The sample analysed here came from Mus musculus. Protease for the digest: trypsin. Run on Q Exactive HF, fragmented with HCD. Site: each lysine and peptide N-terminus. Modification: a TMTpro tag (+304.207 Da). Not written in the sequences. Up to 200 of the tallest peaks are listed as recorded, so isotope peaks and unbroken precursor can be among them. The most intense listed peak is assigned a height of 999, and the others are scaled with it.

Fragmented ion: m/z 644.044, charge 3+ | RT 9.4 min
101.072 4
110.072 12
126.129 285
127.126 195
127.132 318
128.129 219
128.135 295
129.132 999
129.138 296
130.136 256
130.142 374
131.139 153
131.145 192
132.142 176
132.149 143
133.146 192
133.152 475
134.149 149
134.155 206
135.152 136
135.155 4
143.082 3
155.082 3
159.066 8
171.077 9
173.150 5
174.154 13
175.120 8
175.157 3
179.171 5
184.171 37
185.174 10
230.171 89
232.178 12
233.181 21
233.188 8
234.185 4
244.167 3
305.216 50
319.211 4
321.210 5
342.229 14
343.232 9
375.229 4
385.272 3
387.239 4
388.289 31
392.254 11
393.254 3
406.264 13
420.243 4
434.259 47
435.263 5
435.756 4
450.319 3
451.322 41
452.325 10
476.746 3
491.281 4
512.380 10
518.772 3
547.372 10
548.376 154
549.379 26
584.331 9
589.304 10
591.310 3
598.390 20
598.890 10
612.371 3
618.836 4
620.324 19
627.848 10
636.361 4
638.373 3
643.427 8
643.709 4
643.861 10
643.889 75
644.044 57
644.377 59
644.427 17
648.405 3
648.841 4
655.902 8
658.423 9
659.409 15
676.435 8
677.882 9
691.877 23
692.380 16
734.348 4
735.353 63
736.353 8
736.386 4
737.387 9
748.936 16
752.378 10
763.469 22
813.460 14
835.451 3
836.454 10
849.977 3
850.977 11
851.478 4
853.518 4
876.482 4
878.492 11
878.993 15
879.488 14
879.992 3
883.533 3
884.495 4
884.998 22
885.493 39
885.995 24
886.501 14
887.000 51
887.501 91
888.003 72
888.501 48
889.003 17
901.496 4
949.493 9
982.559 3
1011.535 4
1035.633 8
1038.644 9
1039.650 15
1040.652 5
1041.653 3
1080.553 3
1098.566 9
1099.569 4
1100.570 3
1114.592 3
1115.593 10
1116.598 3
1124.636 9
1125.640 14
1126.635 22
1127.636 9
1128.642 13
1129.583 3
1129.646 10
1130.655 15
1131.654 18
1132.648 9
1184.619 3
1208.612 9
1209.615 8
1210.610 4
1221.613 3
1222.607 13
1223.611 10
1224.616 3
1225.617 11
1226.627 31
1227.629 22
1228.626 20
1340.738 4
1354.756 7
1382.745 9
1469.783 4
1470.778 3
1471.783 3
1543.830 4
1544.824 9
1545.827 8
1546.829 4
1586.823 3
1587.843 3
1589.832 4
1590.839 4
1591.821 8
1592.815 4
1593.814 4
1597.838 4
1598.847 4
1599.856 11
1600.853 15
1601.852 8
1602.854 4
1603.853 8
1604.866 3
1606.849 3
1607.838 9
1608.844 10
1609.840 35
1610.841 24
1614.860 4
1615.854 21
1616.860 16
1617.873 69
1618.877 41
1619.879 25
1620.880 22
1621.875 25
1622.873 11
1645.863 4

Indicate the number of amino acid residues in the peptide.
The peptide is 9 residues long.

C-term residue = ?
Lysine, i.e. K.

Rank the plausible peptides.
EGEDKSQPK
Certainty: 99%
Alternative assignments: none

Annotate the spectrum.
101.072 imm(Q), 126.129 reporter ion, 127.126 reporter ion, 127.132 reporter ion, 128.129 reporter ion, 128.135 reporter ion, 129.132 reporter ion, 129.138 reporter ion, 130.136 reporter ion, 130.142 reporter ion, 131.139 reporter ion, 131.145 reporter ion, 132.142 reporter ion, 132.149 reporter ion, 133.146 reporter ion, 133.152 reporter ion, 134.149 reporter ion, 134.155 reporter ion, 135.152 reporter ion, 135.155 reporter ion, 305.216 whole tag, 406.264 a1, 434.259 b1, 435.263 b1 13C, 451.322 y1, 452.325 y1 13C, 491.281 b2, 548.376 y2, 549.379 y2 13C, 584.331 b5++, 598.390 y5++, 598.890 y5++ 13C, 620.324 b3, 627.848 b6++, 638.373 p-NH3+++, 644.044 p+++, 644.377 p+++ 13C, 648.405 int KSQ, 655.902 y6++, 658.423 y3-H2O, 659.409 y3-NH3, 676.435 y3, 691.877 b7++, 692.380 b7++ 13C, 735.353 b4, 736.353 b4 13C, 748.936 y8++, 763.469 y4, 1354.756 a7, 1382.745 b7

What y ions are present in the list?
y1, y2, y3, y4, y5, y6 and y8.

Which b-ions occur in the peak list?
b1, b2, b3, b4, b5, b6 and b7.

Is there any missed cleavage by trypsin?
1 skipped, after K5.

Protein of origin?
Protein phosphatase 1 regulatory subunit 12A (Ppp1r12a, Q9DBR7), residues 829 to 837.